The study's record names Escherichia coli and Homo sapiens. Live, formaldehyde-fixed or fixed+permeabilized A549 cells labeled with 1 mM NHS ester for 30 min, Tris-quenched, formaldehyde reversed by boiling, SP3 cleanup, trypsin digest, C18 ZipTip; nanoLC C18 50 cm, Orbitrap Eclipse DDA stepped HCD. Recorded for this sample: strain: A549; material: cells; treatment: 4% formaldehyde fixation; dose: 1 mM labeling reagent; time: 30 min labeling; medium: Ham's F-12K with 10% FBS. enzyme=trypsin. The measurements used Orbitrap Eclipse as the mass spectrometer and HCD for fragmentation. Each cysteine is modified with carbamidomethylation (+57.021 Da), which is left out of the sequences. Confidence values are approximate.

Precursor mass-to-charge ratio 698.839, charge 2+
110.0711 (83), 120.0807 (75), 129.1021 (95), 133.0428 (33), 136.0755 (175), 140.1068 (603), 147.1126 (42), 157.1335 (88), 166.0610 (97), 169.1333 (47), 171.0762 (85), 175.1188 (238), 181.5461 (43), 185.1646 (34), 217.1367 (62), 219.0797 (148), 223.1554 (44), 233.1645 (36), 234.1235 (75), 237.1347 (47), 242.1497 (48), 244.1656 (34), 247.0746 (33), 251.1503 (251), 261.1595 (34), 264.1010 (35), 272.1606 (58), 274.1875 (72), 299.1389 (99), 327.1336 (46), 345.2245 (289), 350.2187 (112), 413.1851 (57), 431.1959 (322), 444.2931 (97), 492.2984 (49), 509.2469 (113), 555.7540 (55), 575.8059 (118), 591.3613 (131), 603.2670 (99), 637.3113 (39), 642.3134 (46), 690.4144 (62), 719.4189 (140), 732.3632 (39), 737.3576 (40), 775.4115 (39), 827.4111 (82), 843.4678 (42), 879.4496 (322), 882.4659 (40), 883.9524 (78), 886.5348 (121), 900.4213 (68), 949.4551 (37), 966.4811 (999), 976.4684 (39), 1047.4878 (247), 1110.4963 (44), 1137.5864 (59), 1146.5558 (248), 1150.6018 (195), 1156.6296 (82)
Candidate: DMK(+56.03)SCQFVAVR, probability 90%
Mods: propionylation on K3; Chemical formula: C59H97N17O18S2; Monoisotopic mass: 1395.6639 Da; Matched intensity: 47%; Source protein: Bifunctional glutamate/proline--tRNA ligase (EPRS1, P07814); Position in protein: 1373-1383; Species: Homo sapiens
Fragment annotation:
110.0711 83 ?
120.0807 75 immonium F
129.1021 95 ?
133.0428 33 immonium C(cam)
136.0755 175 ?
140.1068 603 ?
147.1126 42 ?
157.1335 88 ?
166.0610 97 ?
169.1333 47 ?
171.0762 85 ?
175.1188 238 y1+
181.5461 43 ?
185.1646 34 ?
217.1367 62 ?
219.0797 148 a2+
223.1554 44 ?
233.1645 36 ?
234.1235 75 ?
237.1347 47 ?
242.1497 48 ?
244.1656 34 int. K(+56.03)S-CO
247.0746 33 b2+
251.1503 251 ?
261.1595 34 ?
264.1010 35 ?
272.1606 58 int. K(+56.03)S
274.1875 72 y2+
299.1389 99 ?
327.1336 46 ?
345.2245 289 y3+
350.2187 112 ?
413.1851 57 b3-H2O+
431.1959 322 b3+
444.2931 97 y4+
492.2984 49 ?
509.2469 113 ?
555.7540 55 ?
575.8059 118 y9++
591.3613 131 y5+
603.2670 99 b10-NH3++
637.3113 39 ?
642.3134 46 ?
690.4144 62 ?
719.4189 140 y6+
732.3632 39 ?
737.3576 40 ?
775.4115 39 ?
827.4111 82 ?
843.4678 42 ?
879.4496 322 y7+
882.4659 40 ?
883.9524 78 ?
886.5348 121 ?
900.4213 68 ?
949.4551 37 y8-NH3+
966.4811 999 y8+
976.4684 39 ?
1047.4878 247 ?
1110.4963 44 ?
1137.5864 59 ?
1146.5558 248 ?
1150.6018 195 y9+
1156.6296 82 ?